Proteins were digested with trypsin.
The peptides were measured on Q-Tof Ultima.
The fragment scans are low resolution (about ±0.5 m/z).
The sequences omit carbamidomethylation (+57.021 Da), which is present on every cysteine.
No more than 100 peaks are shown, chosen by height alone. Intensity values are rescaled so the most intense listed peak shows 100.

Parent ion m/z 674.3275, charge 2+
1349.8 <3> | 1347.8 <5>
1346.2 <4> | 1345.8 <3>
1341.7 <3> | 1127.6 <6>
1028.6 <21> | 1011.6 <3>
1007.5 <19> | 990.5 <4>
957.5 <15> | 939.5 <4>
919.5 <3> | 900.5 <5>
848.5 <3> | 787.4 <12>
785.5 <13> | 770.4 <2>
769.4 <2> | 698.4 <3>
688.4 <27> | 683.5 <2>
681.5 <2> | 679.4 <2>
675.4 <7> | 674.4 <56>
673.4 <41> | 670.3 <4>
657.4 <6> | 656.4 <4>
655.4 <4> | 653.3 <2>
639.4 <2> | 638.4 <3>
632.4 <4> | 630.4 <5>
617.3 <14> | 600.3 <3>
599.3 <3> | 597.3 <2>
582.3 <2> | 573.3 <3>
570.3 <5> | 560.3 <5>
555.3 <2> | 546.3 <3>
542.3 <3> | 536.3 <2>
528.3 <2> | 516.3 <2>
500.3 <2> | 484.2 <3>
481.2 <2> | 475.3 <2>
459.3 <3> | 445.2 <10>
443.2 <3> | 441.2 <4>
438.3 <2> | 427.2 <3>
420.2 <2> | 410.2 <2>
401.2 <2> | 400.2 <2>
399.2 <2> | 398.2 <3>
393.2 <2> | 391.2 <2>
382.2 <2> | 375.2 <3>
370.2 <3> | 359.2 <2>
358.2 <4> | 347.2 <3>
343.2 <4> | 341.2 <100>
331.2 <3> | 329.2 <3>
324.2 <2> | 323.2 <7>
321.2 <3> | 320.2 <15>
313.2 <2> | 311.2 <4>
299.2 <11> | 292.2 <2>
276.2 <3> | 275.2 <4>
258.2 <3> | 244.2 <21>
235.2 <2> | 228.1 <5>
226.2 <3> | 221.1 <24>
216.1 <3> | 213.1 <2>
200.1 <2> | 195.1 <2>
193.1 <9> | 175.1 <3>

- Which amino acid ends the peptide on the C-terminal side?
  K (lysine).

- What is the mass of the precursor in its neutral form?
  From (m/z − 1.00728) × 2 we get 1346.640 Da.

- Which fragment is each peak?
  y2 at 244.2, y3 at 341.2, y5 at 570.3, y6 at 698.4, y7 at 785.5, y8 at 900.5, y9 at 957.5, y10 at 1028.6, y11 at 1127.6, b2 at 221.1, b3 at 320.2, b4 at 391.2, b10 at 1007.5, y2-H2O at 226.2, y3-H2O at 323.2, y4-H2O at 438.3, y6-NH3 at 681.5, y9-H2O at 939.5, y10-NH3 at 1011.6, b7-H2O at 632.4, b10-NH3 at 990.5, a2 at 193.1, a3 at 292.2, a5 at 420.2

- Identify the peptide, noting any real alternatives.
  GYVAGDSKNDPPK - 99%

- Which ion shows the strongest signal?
  That's y3 at m/z 341.2, in other words the last 3 residues (PPK), charge 1+.

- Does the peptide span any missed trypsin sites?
  It contains 1, located after K8.

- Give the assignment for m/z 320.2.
  The signal at m/z 320.2 is annotated b3: the first 3 residues (GYV), charge 1+.